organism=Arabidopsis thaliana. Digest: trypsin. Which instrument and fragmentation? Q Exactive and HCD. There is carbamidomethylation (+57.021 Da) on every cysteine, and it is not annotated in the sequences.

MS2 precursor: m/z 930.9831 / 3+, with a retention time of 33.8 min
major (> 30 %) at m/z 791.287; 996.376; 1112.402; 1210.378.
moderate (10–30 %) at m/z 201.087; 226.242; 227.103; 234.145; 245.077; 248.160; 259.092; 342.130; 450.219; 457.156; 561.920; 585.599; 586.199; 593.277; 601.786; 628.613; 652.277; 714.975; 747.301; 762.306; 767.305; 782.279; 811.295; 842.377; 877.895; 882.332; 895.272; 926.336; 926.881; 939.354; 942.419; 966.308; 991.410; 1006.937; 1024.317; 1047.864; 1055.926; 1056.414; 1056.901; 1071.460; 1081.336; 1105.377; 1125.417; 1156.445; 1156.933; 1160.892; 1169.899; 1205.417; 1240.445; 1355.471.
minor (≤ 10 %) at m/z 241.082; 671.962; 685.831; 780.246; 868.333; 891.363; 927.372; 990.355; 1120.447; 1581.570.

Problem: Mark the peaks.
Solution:
* 234.145 = y2 +SK
* 450.219 = y4 +SE
* 652.277 = y6 +SD
* 767.305 = y7 +D
* 882.332 = y8 +D
* 939.354 = y9 +G
* 996.376 = y10 +G
* 1125.417 = y11 +E
* 1240.445 = y12 +D
* 1355.471 = y13 +D
* 1581.570 = y15 +PE
* 791.287 = y15++
* 966.308 = b9
* 1081.336 = b10 +D
* 1210.378 = b11 +E
* 782.279 = y15-H2O++
* 1105.377 = y21-H3PO4++
* 1169.899 = y22-H3PO4++
* 1205.417 = y23-H3PO4++
* 868.333 = b9-H3PO4
* 1112.402 = b11-H3PO4
* 201.087 = int. AE
* 227.103 = int. EP
* 245.077 = int. ED
* 342.130 = int. DEP
* 457.156 = int. PEDD
* 586.199 = int. PEDDE

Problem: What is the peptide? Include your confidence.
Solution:
#1 DAPAES[+79.9663]DAEDEPEDDEGGDDSDSESK 99%